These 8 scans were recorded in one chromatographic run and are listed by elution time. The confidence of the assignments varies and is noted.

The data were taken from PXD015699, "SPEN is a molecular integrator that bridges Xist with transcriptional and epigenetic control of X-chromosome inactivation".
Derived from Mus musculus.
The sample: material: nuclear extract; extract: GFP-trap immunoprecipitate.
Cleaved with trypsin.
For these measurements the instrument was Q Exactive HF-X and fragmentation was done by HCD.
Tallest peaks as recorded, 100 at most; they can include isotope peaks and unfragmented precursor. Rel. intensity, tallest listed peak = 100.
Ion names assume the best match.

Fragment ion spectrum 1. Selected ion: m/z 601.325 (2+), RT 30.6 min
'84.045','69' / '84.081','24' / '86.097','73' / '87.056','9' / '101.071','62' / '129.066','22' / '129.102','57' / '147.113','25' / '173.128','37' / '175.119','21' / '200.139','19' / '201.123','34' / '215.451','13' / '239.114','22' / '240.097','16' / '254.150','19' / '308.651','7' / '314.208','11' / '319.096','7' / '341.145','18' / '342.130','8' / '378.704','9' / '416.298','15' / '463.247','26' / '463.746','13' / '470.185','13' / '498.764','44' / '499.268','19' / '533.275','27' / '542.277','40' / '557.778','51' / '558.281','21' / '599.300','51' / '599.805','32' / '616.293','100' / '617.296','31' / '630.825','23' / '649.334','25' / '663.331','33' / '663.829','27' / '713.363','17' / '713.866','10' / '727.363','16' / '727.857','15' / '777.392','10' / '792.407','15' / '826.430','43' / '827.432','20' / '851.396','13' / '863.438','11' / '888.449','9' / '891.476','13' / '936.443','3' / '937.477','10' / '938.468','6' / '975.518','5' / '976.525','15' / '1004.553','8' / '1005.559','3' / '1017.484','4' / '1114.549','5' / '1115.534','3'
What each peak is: -
Sequence: not identified

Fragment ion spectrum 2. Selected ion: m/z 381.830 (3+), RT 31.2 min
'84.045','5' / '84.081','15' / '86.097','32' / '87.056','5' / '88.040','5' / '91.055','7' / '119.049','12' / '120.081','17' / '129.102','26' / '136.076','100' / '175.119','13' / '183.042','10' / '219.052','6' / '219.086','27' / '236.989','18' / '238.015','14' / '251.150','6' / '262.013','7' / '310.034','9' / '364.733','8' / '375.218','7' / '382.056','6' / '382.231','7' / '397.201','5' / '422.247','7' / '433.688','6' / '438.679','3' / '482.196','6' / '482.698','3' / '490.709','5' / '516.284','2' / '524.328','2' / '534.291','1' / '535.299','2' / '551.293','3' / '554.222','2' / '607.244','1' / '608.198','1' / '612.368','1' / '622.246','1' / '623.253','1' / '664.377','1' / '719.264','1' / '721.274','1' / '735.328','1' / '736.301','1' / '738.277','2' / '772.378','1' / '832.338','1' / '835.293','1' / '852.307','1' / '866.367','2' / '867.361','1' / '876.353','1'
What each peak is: -
Sequence: not identified

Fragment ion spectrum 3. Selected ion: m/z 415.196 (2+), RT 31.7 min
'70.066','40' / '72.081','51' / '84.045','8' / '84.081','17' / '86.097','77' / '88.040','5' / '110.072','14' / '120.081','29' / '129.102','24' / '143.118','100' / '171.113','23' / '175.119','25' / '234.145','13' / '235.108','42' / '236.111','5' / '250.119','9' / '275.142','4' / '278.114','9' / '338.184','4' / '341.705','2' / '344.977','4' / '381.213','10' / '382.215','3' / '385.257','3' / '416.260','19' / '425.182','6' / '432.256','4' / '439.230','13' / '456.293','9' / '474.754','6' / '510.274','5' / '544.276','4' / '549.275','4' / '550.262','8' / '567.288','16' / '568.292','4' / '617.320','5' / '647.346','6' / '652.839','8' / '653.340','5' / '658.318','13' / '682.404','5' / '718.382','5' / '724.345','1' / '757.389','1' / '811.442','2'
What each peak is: -
Sequence: no peptide assigned

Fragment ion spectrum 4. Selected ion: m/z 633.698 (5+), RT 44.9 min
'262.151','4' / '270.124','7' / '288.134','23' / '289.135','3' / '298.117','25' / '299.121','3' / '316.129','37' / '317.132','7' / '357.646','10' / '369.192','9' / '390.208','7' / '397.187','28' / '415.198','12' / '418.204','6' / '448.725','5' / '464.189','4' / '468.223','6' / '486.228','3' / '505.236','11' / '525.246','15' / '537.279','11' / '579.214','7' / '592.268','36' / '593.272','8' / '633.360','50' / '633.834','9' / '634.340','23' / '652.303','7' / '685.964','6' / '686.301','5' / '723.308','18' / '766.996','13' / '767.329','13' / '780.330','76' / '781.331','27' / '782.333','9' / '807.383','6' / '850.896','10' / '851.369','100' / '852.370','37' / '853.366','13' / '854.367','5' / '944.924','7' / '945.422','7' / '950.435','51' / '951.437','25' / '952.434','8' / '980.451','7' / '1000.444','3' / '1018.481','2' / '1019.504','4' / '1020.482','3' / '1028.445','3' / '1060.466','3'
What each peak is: -
Sequence: no confident match
Some peaks fit a peptide that may have been co-isolated: DGPHGDYQGGEGPGHDFRGGDFSSSDFQSR, charge 5, m/z 634.47; its peaks: 262.15 [y2]; 390.21 [y3]; 464.19 [b5]; 537.28 [y4]; 579.21 [b6]; 652.30 [y5]; 1060.47 [y9]

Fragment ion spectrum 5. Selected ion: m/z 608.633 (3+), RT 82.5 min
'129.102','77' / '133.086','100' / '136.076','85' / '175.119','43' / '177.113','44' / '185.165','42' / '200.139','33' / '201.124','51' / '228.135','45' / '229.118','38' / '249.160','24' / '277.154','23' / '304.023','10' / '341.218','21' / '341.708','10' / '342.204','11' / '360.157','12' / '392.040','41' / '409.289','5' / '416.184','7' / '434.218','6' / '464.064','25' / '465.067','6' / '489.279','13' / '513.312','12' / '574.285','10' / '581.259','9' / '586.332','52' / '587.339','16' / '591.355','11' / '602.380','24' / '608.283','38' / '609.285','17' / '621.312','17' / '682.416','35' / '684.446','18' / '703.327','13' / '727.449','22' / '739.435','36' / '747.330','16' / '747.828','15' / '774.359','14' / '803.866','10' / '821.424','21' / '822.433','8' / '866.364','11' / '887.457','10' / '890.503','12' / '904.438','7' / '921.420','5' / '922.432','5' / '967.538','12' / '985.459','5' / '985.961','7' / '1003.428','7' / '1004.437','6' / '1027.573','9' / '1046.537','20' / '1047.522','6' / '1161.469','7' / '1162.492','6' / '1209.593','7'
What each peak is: -
Sequence: no confident match
Some peaks fit a peptide that may have been co-isolated: NLLYIYPQSLNFANR, charge 3, m/z 609.32; its peaks: 175.12 [y1]; 228.14 [b2]; 341.22 [b3]; 621.31 [y5]; 821.42 [y7]; 1046.54 [y9]; 1209.59 [y10]

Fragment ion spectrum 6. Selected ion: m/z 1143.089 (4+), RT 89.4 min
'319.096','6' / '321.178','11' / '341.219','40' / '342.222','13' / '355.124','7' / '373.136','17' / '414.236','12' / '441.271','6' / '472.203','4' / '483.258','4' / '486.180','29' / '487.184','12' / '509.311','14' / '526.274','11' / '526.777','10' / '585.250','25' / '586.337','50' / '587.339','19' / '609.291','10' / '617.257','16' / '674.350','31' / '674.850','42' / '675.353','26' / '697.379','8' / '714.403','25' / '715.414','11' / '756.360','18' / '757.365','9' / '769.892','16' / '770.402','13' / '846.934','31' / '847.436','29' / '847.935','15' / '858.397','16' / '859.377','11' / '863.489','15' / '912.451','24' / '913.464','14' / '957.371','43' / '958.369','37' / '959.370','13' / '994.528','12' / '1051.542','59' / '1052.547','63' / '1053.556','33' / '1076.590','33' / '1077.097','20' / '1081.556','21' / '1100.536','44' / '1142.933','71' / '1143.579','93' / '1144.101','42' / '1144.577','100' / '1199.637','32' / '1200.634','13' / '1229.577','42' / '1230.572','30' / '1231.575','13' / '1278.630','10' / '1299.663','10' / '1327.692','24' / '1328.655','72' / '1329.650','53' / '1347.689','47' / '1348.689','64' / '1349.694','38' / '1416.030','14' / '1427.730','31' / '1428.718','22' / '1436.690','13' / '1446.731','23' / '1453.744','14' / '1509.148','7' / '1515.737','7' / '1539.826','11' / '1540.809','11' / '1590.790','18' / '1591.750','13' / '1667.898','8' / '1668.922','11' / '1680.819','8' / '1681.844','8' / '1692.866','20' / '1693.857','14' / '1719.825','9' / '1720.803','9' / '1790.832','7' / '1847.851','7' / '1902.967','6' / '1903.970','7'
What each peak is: -
Sequence: no peptide assigned

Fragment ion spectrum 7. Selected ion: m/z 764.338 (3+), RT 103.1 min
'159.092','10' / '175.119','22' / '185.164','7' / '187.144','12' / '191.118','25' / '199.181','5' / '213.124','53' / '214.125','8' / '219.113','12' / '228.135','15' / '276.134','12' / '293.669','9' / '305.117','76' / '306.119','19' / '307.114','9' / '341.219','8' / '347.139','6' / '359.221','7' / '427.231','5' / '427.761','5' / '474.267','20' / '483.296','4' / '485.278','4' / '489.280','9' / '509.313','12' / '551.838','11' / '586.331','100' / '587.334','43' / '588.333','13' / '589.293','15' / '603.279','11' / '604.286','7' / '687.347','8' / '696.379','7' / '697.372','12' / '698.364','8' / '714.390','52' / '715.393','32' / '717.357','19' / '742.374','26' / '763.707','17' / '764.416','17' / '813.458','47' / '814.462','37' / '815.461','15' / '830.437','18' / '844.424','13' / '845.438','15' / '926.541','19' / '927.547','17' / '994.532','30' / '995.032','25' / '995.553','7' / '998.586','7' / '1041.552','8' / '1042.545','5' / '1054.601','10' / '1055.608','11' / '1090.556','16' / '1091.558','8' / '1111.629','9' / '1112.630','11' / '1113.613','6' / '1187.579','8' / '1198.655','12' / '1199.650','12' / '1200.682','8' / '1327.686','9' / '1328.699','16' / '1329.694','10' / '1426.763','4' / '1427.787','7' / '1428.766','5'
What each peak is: -
Sequence: no reliable match

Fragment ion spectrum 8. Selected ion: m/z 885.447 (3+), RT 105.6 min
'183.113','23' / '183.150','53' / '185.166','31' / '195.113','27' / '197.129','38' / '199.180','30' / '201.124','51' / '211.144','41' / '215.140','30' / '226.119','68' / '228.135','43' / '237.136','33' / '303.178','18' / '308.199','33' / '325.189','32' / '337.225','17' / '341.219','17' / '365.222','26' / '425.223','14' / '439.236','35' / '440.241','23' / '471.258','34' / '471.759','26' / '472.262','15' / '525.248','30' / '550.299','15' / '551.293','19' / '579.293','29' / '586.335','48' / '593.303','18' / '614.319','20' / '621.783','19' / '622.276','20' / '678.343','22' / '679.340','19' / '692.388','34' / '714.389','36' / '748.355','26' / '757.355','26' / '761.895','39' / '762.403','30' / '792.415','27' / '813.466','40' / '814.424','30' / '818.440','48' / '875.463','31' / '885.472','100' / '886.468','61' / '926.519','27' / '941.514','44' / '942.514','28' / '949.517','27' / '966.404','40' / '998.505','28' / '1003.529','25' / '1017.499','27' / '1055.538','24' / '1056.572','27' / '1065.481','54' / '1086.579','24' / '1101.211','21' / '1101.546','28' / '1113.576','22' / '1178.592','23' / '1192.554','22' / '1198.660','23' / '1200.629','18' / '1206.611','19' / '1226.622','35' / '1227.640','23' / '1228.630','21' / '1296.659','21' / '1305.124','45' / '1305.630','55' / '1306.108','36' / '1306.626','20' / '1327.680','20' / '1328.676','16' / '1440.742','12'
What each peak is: -
Sequence: not identified